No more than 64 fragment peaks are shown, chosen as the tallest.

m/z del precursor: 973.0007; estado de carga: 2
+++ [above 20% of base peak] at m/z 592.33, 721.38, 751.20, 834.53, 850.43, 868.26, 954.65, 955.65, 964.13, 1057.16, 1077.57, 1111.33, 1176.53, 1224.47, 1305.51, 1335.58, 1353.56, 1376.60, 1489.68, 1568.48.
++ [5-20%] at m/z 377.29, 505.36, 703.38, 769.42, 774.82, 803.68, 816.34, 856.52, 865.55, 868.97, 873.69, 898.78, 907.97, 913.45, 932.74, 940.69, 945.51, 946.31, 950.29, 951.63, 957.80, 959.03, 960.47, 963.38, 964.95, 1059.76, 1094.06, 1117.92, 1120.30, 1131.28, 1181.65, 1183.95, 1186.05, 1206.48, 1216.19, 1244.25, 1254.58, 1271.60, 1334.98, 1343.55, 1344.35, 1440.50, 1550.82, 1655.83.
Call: VVGSIIAEVNELESQSDR
Assignment confidence: 99%
Mods: none
Formula: C81H137N23O32
Precursor mass error: +3.5 ppm
Share of listed intensity explained: 61%
Backbone bonds with an ion: 12 of 17
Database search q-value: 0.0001
Neutral mass: 1943.987 Da
Order not shown by the fragments: V1-I5, D17-R18
What each peak is:
592.33  y5
1077.57  y9
1353.56  b13
1376.60  y12
1305.51  y11
721.38  y6
1176.53  y10
834.53  y7
1111.33  b11
1489.68  y13
1224.47  b12
1335.58  b13-H2O
868.26  b9
850.43  b9-H2O
751.20  b8-H2O
964.13  p-H2O++
1440.50  b14
1550.82  b15-H2O
769.42  b8
963.38  y8
1655.83  b16
816.34  y7-H2O
505.36  y4
1206.48  b12-H2O
377.29  y3

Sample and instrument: Species listed for the study: Bathymodiolus thermophilus and Bathymodiolus azoricus. Sample details: material: gill tissue. The protein sample was treated with trypsin for digestion. Expect fragment mass errors of up to 0.5 m/z.